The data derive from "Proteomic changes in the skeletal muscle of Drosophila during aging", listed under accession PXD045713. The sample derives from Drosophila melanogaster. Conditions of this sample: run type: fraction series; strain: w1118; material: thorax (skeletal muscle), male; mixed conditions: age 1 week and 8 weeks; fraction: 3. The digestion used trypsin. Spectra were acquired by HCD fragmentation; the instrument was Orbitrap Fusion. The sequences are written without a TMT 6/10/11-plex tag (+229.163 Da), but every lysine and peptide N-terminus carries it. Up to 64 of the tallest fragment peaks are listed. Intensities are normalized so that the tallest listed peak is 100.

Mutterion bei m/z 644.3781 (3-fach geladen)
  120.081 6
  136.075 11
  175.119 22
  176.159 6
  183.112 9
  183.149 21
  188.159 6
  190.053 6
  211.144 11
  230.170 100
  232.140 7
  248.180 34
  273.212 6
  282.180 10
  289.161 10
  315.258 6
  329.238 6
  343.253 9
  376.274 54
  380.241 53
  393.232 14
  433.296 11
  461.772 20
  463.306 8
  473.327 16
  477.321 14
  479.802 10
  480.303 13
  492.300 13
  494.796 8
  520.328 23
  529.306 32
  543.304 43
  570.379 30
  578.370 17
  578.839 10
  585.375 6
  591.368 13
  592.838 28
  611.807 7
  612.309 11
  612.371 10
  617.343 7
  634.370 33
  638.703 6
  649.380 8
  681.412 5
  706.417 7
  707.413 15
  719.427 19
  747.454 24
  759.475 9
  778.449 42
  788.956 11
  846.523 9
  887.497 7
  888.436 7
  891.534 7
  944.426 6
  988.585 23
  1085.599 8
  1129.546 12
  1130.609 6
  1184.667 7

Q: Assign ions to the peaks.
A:
* 136.075 = Y immonium
* 230.170 = intact tag
* 376.274 = y1
* 380.241 = b3++
* 461.772 = b4++
* 463.306 = y2
* 520.328 = y3
* 543.304 = b5++
* 592.838 = b6++
* 617.343 = y4-NH3
* 634.370 = y4
* 638.703 = prec-NH3+++
* 649.380 = b7++
* 747.454 = y5
* 759.475 = b3
* 846.523 = y6
* 1085.599 = b5
* 1184.667 = b6

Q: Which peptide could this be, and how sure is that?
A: KGDYYVLNGSK (confidence 99%)

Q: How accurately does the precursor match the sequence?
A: The m/z calculates to 644.3784, so the error is -0.4 ppm.

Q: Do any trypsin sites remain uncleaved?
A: 1, located after K1.

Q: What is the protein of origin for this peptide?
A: Isovaleryl-CoA dehydrogenase, mitochondrial (Ivd, Q9VSL9), residues 180 to 190.

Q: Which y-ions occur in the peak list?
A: y1, y2, y3, y4, y5 and y6.